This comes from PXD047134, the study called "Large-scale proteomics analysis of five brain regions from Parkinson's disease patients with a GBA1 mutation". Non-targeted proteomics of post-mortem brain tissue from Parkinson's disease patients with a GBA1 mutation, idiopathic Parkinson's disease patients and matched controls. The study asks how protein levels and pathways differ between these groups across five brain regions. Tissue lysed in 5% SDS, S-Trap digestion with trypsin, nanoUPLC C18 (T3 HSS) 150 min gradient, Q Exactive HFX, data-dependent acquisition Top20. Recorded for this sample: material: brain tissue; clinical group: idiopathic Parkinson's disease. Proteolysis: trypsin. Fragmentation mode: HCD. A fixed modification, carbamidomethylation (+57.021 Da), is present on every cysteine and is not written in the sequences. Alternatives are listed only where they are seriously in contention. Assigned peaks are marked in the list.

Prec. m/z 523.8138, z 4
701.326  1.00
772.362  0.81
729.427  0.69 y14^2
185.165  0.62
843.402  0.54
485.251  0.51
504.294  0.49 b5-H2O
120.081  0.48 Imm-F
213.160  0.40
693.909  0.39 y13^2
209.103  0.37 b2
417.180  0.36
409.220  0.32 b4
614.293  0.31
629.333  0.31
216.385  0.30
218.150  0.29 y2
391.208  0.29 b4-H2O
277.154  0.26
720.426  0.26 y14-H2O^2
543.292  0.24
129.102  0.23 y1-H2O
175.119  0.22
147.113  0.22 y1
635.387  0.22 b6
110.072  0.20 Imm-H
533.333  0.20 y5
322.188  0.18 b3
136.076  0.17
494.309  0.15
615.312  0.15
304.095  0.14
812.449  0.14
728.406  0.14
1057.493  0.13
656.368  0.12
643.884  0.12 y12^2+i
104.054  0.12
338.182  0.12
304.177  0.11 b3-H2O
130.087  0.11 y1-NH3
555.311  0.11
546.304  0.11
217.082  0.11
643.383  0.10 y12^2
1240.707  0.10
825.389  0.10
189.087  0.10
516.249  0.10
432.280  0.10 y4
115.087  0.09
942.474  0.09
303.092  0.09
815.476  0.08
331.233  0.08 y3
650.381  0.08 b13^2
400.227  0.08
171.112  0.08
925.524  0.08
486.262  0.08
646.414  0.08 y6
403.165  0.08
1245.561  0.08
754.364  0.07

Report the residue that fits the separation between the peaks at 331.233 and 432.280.
The match is threonine (T): gap 101.047, residue mass 101.048.

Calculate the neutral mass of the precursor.
2091.226 Da, where the mass equals 4 times (m/z − 1.00728).

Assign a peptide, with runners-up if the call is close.
HALSLIATARPPAFITTIAK, probability 99%
Apparently also in the isolation window: IVIGMDVAASEFYR (3+), giving y1 175.119, b2 213.160, y2 338.182, y3 485.251, y4 614.293, b6 629.333, y5 701.326, b7 728.406, y6 772.362, y7 843.402, y8 942.474, y9 1057.493, y11 1245.561